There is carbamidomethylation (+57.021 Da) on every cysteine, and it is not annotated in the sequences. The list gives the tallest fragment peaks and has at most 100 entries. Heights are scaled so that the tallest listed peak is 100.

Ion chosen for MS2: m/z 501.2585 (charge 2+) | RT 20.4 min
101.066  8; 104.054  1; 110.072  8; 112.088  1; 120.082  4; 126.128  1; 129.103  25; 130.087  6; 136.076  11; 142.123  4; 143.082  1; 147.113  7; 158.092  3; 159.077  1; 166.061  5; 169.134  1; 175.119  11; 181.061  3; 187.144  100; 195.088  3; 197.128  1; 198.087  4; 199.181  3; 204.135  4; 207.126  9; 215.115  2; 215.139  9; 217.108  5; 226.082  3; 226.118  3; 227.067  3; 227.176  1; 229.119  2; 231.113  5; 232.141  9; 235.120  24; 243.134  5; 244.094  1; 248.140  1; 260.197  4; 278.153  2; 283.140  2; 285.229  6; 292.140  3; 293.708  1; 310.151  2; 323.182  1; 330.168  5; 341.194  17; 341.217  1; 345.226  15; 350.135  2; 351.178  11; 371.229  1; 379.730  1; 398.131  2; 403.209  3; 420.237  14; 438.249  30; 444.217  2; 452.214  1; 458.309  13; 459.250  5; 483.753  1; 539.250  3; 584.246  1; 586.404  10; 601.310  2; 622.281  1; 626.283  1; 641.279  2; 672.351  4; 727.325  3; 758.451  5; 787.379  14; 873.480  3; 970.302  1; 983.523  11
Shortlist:
1) TLDAYPHGK (confidence 0.99)
PTMs: none | Theoretical neutral mass: 1000.4978 Da | Matched intensity: 59% | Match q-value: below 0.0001 | Order not fixed by the main ion series: T1-L2
Labelled peaks:
147.113 → y1
204.135 → y2
341.194 → y3
438.249 → y4
601.310 → y5
672.351 → y6
787.379 → y7
215.139 → b2
330.168 → b3
129.103 → y1-H2O
130.087 → y1-NH3
323.182 → y3-H2O
420.237 → y4-H2O
197.128 → b2-H2O
187.144 → a2
195.088 → int. HG
207.126 → int. PH-CO
229.119 → int. LD
235.120 → int. PH
292.140 → int. PHG
350.135 → int. DAY
110.072 → immonium H
136.076 → immonium Y
Likely interfering peptide: QDGDKIIGR, 2+, precursor 501.27. Ions: y1 175.119, y2 232.141, b2 244.094, y3 345.226, y4 458.309, y5 586.404, y7 758.451, y8 873.480

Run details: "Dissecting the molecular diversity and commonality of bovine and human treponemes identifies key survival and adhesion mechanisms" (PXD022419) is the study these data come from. Sample conditions: material: cell pellet. The enzyme used for digestion was trypsin. The instrument was Q Exactive.